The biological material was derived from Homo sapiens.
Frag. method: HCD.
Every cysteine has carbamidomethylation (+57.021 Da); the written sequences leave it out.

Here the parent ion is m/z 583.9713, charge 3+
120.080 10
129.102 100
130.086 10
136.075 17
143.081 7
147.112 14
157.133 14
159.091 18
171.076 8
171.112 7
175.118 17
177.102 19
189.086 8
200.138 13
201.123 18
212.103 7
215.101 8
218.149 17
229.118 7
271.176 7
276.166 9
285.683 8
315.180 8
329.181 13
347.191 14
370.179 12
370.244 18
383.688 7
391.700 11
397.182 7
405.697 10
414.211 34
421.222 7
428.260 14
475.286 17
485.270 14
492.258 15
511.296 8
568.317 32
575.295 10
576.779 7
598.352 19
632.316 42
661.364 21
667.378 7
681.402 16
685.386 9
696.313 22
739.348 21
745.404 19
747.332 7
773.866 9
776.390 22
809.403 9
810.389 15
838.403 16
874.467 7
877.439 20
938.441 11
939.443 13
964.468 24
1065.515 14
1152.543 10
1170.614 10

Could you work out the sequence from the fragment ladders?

The precursor is at m/z 583.9713, its charge is 3+, and its neutral mass is 1748.892 Da.

y ions in order from the C-terminus, measured from water plus a proton (19.018):
y1 147.112: +128.094 = K
y2 218.149: +71.037 = A
y3 347.191: +129.042 = E
y4 475.286: +128.095 = K
y5 661.364: +186.078 = W
y6 776.390: +115.026 = D
y7 877.439: +101.049 = T
y8 964.468: +87.029 = S
y9 1065.515: +101.047 = T
y10 1152.543: +87.028 = S
The gap from the last y ion to the whole peptide (MH+) is 597.36, which corresponds to an open gap

The b-ion series, read from the N-terminus, with a start of 1.007 (one proton):
b2 143.081: +142.074 = maybe A + A
b3 271.176: +128.095 = K
b4 370.244: +99.068 = V
b5 485.270: +115.026 = D
b6 598.352: +113.082 = L/I
b7 685.386: +87.034 = S

The steps fix (142.074 Da)KVDLSTSTDWKEAK, where a mass stands for residues that they leave open. L is written for L/I.

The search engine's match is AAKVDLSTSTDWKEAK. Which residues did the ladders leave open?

142.074 Da is AA, whose residues add up to 142.074.
The whole peptide comes to 1748.894 Da, against 1748.892 measured.

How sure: 99%
Fragment annotation: [(147.112, "y1"), (218.149, "y2"), (347.191, "y3"), (475.286, "y4"), (661.364, "y5"), (776.390, "y6"), (877.439, "y7"), (964.468, "y8"), (1065.515, "y9"), (1152.543, "y10"), (576.779, "y10 2+"), (143.081, "b2"), (271.176, "b3"), (370.244, "b4"), (485.270, "b5"), (598.352, "b6"), (685.386, "b7"), (129.102, "y1-H2O"), (130.086, "y1-NH3"), (200.138, "y2-H2O"), (201.123, "y2-NH3"), (329.181, "y3-H2O"), (667.378, "b7-H2O"), (159.091, "imm W")]